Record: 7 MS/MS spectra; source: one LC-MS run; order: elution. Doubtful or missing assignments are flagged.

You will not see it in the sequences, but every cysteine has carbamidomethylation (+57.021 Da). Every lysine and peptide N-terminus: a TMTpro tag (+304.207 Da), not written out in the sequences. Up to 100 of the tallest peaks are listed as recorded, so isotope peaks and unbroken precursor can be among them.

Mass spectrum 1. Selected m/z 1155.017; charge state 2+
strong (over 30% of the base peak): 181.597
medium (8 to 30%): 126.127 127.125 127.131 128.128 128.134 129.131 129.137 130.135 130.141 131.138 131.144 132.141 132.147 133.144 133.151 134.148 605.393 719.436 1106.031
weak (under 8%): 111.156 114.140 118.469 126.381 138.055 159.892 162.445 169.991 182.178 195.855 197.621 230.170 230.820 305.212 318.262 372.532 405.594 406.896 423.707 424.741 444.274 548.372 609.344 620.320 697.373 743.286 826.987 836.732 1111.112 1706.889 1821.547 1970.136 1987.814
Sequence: GEEGS[Phospho]EEEETENGPK [0.60]; alternatively GEEGSEEEET[Phospho]ENGPK [0.20]
Positional isomers that this scan does not fully resolve.
Protein: RNA polymerase-associated protein CTR9 homolog (Ctr9, Q62018)
Protein positions: 966-980
Identified fragments (best match): {"548.372": "y2", "605.393": "y3", "719.436": "y4", "620.320": "b3", "1106.031": "prec-H3PO4²⁺", "305.212": "tag ion", "126.127": "reporter", "127.125": "reporter", "127.131": "reporter", "128.128": "reporter", "128.134": "reporter", "129.131": "reporter", "129.137": "reporter", "130.135": "reporter", "130.141": "reporter", "131.138": "reporter", "131.144": "reporter", "132.141": "reporter", "132.147": "reporter", "133.144": "reporter", "133.151": "reporter", "134.148": "reporter"}

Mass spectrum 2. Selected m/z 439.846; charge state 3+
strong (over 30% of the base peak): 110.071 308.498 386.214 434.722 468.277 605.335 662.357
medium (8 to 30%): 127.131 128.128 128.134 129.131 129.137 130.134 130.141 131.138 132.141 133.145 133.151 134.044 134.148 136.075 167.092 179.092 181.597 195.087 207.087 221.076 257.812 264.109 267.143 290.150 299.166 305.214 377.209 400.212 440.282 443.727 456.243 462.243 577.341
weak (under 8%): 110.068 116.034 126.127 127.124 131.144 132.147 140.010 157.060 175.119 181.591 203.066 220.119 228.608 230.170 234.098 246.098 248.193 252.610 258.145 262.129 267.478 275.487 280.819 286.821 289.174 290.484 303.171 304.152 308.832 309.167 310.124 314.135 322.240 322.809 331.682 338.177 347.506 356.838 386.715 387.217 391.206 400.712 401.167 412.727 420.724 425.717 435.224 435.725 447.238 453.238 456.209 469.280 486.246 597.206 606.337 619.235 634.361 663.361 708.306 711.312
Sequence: YHGHS[Phospho]MSD [0.90]; alternatively YHGHSMS[Phospho]D [0.05]
Positional isomers that this scan does not fully resolve.
Mods: phosphorylation on S5
Elemental formula: C46[13C]7H78N13[15N]2O20PS
Identified fragments (best match): {"221.076": "y2", "468.277": "b1", "605.335": "b2", "303.171": "b2²⁺", "662.357": "b3", "331.682": "b3²⁺", "400.212": "b4²⁺", "116.034": "y1-H2O", "203.066": "y2-H2O", "391.206": "b4-H2O²⁺", "434.722": "b5-H3PO4²⁺", "577.341": "a2", "634.361": "a3", "167.092": "internal-HG-CO", "195.087": "internal-HG", "110.071": "immonium H", "136.075": "immonium Y", "305.214": "tag ion", "126.127": "reporter", "127.124": "reporter", "127.131": "reporter", "128.128": "reporter", "128.134": "reporter", "129.131": "reporter", "129.137": "reporter", "130.134": "reporter", "130.141": "reporter", "131.138": "reporter", "131.144": "reporter", "132.141": "reporter", "132.147": "reporter", "133.145": "reporter", "133.151": "reporter", "134.148": "reporter", "400.712": "b4²⁺ 13C", "435.224": "b5-H3PO4²⁺ 13C", "435.725": "b5-H3PO4²⁺ 13C2", "469.280": "b1 13C", "606.337": "b2 13C", "663.361": "b3 13C"}

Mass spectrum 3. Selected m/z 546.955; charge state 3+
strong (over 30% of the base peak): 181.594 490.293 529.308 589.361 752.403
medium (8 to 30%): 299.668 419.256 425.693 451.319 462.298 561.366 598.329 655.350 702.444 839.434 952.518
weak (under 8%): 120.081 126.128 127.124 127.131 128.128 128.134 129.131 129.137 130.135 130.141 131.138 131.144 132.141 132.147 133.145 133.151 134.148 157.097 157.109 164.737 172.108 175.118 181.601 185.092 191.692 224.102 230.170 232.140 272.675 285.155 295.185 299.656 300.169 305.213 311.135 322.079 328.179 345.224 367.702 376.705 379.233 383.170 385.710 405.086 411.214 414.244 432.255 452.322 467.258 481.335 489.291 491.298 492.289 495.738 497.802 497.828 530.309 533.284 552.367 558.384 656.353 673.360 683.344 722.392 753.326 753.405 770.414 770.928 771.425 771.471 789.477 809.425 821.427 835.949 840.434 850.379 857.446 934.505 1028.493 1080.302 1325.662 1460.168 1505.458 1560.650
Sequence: NAVISPGS[Phospho]PSLGR [0.99]
Mods: phosphorylation on S8
Elemental formula: C61[13C]7H117N18[15N]2O24P
Protein: Tensin-1 (Tns1, E9Q0S6)
Protein positions: 1444-1456
Identified fragments: {"175.118": "y1", "232.140": "y2", "345.224": "y3", "432.255": "y4", "529.308": "y5", "753.326": "y7", "850.379": "y8", "425.693": "y8²⁺", "419.256": "b1", "490.293": "b2", "589.361": "b3", "702.444": "b4", "789.477": "b5", "157.109": "y1-H2O", "414.244": "y4-H2O", "598.329": "y6-H3PO4", "299.668": "y6-H3PO4²⁺", "655.350": "y7-H3PO4", "328.179": "y7-H3PO4²⁺", "752.403": "y8-H3PO4", "376.705": "y8-H3PO4²⁺", "839.434": "y9-H3PO4", "952.518": "y10-H3PO4", "771.471": "b5-H2O", "462.298": "a2", "561.366": "a3", "157.097": "internal-SP-CO", "185.092": "internal-SP", "322.079": "internal-PGS[Phospho]", "305.213": "tag ion", "126.128": "reporter", "127.124": "reporter", "127.131": "reporter", "128.128": "reporter", "128.134": "reporter", "129.131": "reporter", "129.137": "reporter", "130.135": "reporter", "130.141": "reporter", "131.138": "reporter", "131.144": "reporter", "132.141": "reporter", "132.147": "reporter", "133.145": "reporter", "133.151": "reporter", "134.148": "reporter", "300.169": "y6-H3PO4²⁺ 13C", "491.298": "b2 13C", "530.309": "y5 13C", "656.353": "y7-H3PO4 13C", "753.405": "y8-H3PO4 13C", "840.434": "y9-H3PO4 13C"}

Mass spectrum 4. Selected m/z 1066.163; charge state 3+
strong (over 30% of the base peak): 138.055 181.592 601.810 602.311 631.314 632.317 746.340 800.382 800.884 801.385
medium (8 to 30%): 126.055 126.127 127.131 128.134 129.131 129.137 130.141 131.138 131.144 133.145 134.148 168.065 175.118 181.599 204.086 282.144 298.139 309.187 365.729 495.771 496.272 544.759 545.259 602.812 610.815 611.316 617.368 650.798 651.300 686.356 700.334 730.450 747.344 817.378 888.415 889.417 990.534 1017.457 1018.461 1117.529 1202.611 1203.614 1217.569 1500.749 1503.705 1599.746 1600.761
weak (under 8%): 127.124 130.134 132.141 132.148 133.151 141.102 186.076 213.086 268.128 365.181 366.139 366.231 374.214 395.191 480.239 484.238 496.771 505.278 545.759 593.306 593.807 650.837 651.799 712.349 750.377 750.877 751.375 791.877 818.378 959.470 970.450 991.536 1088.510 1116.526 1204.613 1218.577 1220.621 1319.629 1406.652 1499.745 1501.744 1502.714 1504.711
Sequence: RSS[Phospho]LMEPDPAEPPSTTVEAAN[Deamidated]GAEQAR [0.90]
Mods: phosphorylation on S3 and deamidation on N21
Elemental formula: C123[13C]7H212N35[15N]2O52PS
Protein: Smoothelin (Smtn, A0AAQ4VMU7)
Protein positions: 140-166
Identified fragments: {"175.118": "y1", "374.214": "y3", "631.314": "y6", "746.340": "y7", "817.378": "y8", "888.415": "y9", "1017.457": "y10", "1116.526": "y11", "1217.569": "y12", "1502.714": "y15", "1599.746": "y16", "800.382": "y16²⁺", "959.470": "b5", "480.239": "b5²⁺", "1088.510": "b6", "544.759": "b6²⁺", "650.798": "b8²⁺", "617.368": "b3-H3PO4", "309.187": "b3-H3PO4²⁺", "730.450": "b4-H3PO4", "365.729": "b4-H3PO4²⁺", "990.534": "b6-H3PO4", "495.771": "b6-H3PO4²⁺", "1202.611": "b8-H3PO4", "601.810": "b8-H3PO4²⁺", "1499.745": "b11-H3PO4", "750.377": "b11-H3PO4²⁺", "213.086": "internal-PD", "282.144": "internal-PPS", "298.139": "internal-PAE", "395.191": "internal-PAEP", "484.238": "internal-PPSTT", "126.127": "reporter", "127.124": "reporter", "127.131": "reporter", "128.134": "reporter", "129.131": "reporter", "129.137": "reporter", "130.134": "reporter", "130.141": "reporter", "131.138": "reporter", "131.144": "reporter", "132.141": "reporter", "132.148": "reporter", "133.145": "reporter", "133.151": "reporter", "134.148": "reporter", "366.231": "b4-H3PO4²⁺ 13C", "496.272": "b6-H3PO4²⁺ 13C", "496.771": "b6-H3PO4²⁺ 13C2", "545.259": "b6²⁺ 13C", "545.759": "b6²⁺ 13C2", "602.311": "b8-H3PO4²⁺ 13C", "602.812": "b8-H3PO4²⁺ 13C2", "632.317": "y6 13C", "651.300": "b8²⁺ 13C", "651.799": "b8²⁺ 13C2", "747.344": "y7 13C", "750.877": "b11-H3PO4²⁺ 13C", "751.375": "b11-H3PO4²⁺ 13C2", "800.884": "y16²⁺ 13C", "801.385": "y16²⁺ 13C2", "818.378": "y8 13C", "889.417": "y9 13C", "991.536": "b6-H3PO4 13C", "1018.461": "y10 13C", "1203.614": "b8-H3PO4 13C", "1204.613": "b8-H3PO4 13C2", "1218.577": "y12 13C", "1500.749": "b11-H3PO4 13C", "1501.744": "b11-H3PO4 13C2", "1600.761": "y16 13C"}

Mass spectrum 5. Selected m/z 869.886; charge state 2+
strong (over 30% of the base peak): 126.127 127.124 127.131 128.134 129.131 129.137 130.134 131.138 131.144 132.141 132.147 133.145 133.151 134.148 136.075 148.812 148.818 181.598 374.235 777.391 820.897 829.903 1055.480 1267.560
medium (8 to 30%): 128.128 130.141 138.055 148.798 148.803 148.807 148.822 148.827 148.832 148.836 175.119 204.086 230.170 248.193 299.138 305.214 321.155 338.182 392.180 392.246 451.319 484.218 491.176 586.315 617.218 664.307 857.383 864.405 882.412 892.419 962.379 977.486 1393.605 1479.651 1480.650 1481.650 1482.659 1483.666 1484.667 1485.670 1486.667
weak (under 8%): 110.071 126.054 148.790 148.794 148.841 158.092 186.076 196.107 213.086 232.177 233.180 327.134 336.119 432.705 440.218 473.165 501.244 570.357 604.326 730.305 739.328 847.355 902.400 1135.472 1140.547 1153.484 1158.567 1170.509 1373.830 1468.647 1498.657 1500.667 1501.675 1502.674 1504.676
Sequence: S[Phospho]PDYDLYYYR [0.99]
Mods: phosphorylation on S1
Elemental formula: C72[13C]7H109N14[15N]2O26P
Protein: Titin (Ttn, A2ASS6)
Protein positions: 33861-33870
Identified fragments: {"175.119": "y1", "338.182": "y2", "501.244": "y3", "664.307": "y4", "777.391": "y5", "892.419": "y6", "1055.480": "y7", "1170.509": "y8", "1267.560": "y9", "847.355": "b4", "962.379": "b5", "158.092": "y1-NH3", "321.155": "y2-NH3", "484.218": "y3-NH3", "1153.484": "y8-NH3", "586.315": "b3-H3PO4", "864.405": "b5-H3PO4", "977.486": "b6-H3PO4", "1140.547": "b7-H3PO4", "820.897": "prec-H3PO4²⁺", "392.180": "internal-YDL", "440.218": "internal-LYY", "491.176": "internal-PDYD", "136.075": "immonium Y", "305.214": "tag ion", "126.127": "reporter", "127.124": "reporter", "127.131": "reporter", "128.128": "reporter", "128.134": "reporter", "129.131": "reporter", "129.137": "reporter", "130.134": "reporter", "130.141": "reporter", "131.138": "reporter", "131.144": "reporter", "132.141": "reporter", "132.147": "reporter", "133.145": "reporter", "133.151": "reporter", "134.148": "reporter"}

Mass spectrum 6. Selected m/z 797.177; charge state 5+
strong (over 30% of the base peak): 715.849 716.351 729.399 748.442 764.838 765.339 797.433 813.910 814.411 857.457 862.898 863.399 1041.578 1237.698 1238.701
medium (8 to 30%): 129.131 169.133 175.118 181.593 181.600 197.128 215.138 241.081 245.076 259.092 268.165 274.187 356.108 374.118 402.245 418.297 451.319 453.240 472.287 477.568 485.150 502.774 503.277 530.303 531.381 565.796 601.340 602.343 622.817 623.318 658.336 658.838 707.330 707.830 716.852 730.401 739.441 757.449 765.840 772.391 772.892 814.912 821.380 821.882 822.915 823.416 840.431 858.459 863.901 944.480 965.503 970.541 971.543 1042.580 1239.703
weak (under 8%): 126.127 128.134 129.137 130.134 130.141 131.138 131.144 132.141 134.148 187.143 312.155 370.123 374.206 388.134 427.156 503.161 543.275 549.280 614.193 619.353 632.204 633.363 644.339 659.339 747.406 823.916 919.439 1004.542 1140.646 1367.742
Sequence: RGN[Deamidated]NS[Phospho]AVGSNADLTIEEDEEEEPVALQQAQQVR [0.75]; alternatively RGNN[Deamidated]S[Phospho]AVGSNADLTIEEDEEEEPVALQQAQQVR [0.15]
Protein: Caveolae-associated protein 2 (Cavin2, Q63918)
Protein positions: 355-387
Identified fragments (best match): {"175.118": "y1", "274.187": "y2", "402.245": "y3", "530.303": "y4", "601.340": "y5", "729.399": "y6", "857.457": "y7", "970.541": "y8", "1041.578": "y9", "1140.646": "y10", "1237.698": "y11", "619.353": "y11²⁺", "633.363": "b3", "747.406": "b4", "374.206": "b4²⁺", "707.330": "b11²⁺", "764.838": "b12²⁺", "821.380": "b13²⁺", "840.431": "y7-NH3", "565.796": "b9-H3PO4²⁺", "622.817": "b10-H3PO4²⁺", "658.336": "b11-H3PO4²⁺", "715.849": "b12-H3PO4²⁺", "772.391": "b13-H3PO4²⁺", "822.915": "b14-H3PO4²⁺", "862.898": "b14-H2O²⁺", "919.439": "b15-H2O²⁺", "169.133": "internal-PV-CO", "187.143": "internal-LT-CO", "197.128": "internal-PV", "215.138": "internal-LT", "241.081": "internal-EE-H2O", "245.076": "internal-ED", "259.092": "internal-EE", "268.165": "internal-PVA", "356.108": "internal-EED-H2O", "370.123": "internal-EEE-H2O", "374.118": "internal-EED", "388.134": "internal-EEE", "503.161": "internal-EEDE", "126.127": "reporter", "128.134": "reporter", "129.131": "reporter", "129.137": "reporter", "130.134": "reporter", "130.141": "reporter", "131.138": "reporter", "131.144": "reporter", "132.141": "reporter", "134.148": "reporter", "602.343": "y5 13C", "623.318": "b10-H3PO4²⁺ 13C", "658.838": "b11-H3PO4²⁺ 13C", "659.339": "b11-H3PO4²⁺ 13C2", "707.830": "b11²⁺ 13C", "716.351": "b12-H3PO4²⁺ 13C", "716.852": "b12-H3PO4²⁺ 13C2", "730.401": "y6 13C", "765.339": "b12²⁺ 13C", "765.840": "b12²⁺ 13C2", "772.892": "b13-H3PO4²⁺ 13C", "821.882": "b13²⁺ 13C", "823.416": "b14-H3PO4²⁺ 13C", "823.916": "b14-H3PO4²⁺ 13C2", "858.459": "y7 13C", "863.399": "b14-H2O²⁺ 13C", "863.901": "b14-H2O²⁺ 13C2", "971.543": "y8 13C", "1042.580": "y9 13C", "1238.701": "y11 13C", "1239.703": "y11 13C2"}

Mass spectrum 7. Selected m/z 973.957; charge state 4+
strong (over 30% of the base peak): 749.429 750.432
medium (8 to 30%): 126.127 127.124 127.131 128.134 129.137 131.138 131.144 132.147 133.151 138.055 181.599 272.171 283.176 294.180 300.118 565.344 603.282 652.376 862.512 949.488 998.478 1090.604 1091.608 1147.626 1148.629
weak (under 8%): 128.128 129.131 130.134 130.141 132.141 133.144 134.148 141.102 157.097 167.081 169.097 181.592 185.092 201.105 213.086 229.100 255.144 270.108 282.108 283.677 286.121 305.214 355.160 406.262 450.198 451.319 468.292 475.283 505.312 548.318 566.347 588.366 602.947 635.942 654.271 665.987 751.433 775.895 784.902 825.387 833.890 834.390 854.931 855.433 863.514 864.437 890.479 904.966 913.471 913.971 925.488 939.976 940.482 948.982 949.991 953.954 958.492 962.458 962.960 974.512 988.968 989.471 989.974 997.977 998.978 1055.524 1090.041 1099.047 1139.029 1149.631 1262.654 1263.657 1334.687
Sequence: TS[Phospho]LSSLRSEHSN[Deamidated]GTVAPDS[Phospho]PAADGPMLPSPPVPR [0.90]
Mods: phosphorylation on S2, deamidation on N12 and phosphorylation on S19
Elemental formula: C153[13C]7H261N43[15N]2O61P2S
Protein: Junctophilin-2 (Jph2, Q9ET78)
Protein positions: 161-194
Identified fragments: {"272.171": "y2", "468.292": "y4", "565.344": "y5", "283.176": "y5²⁺", "652.376": "y6", "749.429": "y7", "862.512": "y8", "1090.604": "y10", "1147.626": "y11", "1262.654": "y12", "406.262": "b1", "255.144": "y2-NH3", "548.318": "y5-NH3", "475.283": "b2-H3PO4", "588.366": "b3-H3PO4", "833.890": "b12-H2O²⁺", "962.458": "b15-H2O²⁺", "997.977": "b16-H2O²⁺", "141.102": "internal-AP-CO", "157.097": "internal-PS-CO", "167.081": "internal-PS-H2O", "169.097": "internal-AP", "185.092": "internal-PS", "201.105": "internal-PM-CO", "213.086": "internal-PD", "229.100": "internal-PM", "270.108": "internal-DGP", "286.121": "internal-GPM", "294.180": "internal-PPV", "355.160": "internal-PAAD", "305.214": "tag ion", "126.127": "reporter", "127.124": "reporter", "127.131": "reporter", "128.128": "reporter", "128.134": "reporter", "129.131": "reporter", "129.137": "reporter", "130.134": "reporter", "130.141": "reporter", "131.138": "reporter", "131.144": "reporter", "132.141": "reporter", "132.147": "reporter", "133.144": "reporter", "133.151": "reporter", "134.148": "reporter", "283.677": "y5²⁺ 13C", "566.347": "y5 13C", "750.432": "y7 13C", "751.433": "y7 13C2", "834.390": "b12-H2O²⁺ 13C", "863.514": "y8 13C", "962.960": "b15-H2O²⁺ 13C", "998.478": "b16-H2O²⁺ 13C", "998.978": "b16-H2O²⁺ 13C2", "1091.608": "y10 13C", "1148.629": "y11 13C", "1149.631": "y11 13C2", "1263.657": "y12 13C"}

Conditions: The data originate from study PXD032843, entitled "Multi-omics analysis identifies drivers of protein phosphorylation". Species: Mus musculus. The sample: strain: Collaborative Cross strains (mixed in multiplex); material: heart; treatment: fasted 6 hours; extract: Fe-NTA phosphopeptide enrichment; multiplexed samples: male and female mice of 58 Collaborative Cross strains plus pooled reference. Cleavage enzyme: trypsin. The fragmentation method was HCD.